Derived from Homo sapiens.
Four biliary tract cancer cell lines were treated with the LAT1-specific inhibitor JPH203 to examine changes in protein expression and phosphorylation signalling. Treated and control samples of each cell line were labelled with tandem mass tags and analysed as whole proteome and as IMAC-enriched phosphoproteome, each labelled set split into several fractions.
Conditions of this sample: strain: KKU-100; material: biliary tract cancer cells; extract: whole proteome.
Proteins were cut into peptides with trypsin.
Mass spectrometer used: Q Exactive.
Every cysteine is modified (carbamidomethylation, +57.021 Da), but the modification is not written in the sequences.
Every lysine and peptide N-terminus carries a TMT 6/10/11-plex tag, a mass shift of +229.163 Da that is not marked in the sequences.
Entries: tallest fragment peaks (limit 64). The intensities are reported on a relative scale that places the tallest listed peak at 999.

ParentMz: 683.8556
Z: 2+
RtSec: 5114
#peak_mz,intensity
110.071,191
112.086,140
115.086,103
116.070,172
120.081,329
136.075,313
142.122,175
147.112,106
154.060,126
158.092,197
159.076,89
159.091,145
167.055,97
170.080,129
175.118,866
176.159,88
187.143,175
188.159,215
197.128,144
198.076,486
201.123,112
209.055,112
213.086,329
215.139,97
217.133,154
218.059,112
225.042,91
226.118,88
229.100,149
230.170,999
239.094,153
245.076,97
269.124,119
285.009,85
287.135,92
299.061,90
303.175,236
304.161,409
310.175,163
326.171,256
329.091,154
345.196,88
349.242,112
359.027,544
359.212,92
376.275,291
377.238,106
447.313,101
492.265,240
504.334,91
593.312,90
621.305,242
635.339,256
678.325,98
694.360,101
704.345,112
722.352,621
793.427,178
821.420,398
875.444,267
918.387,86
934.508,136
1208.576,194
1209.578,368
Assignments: y1 +R at 175.118, y2 +E at 304.161, y7 at 875.444, b1 +F at 377.238, b2 +D at 492.265, b3 +E at 621.305, b4 +T at 722.352, b5 +V at 821.420, b6 +I at 934.508, y1-NH3 at 158.092, y2-NH3 at 287.135, b4-H2O at 704.345, a1 at 349.242, a3 at 593.312, a4 at 694.360, a5 at 793.427, imm R-NH3 at 112.086, imm F at 120.081, cleaved tag at 230.170
Peptide call: FDETVIEER 0.99
Error: -0.9 ppm
Bonds covered: 8 of 8
Order not fixed by the main ion series: none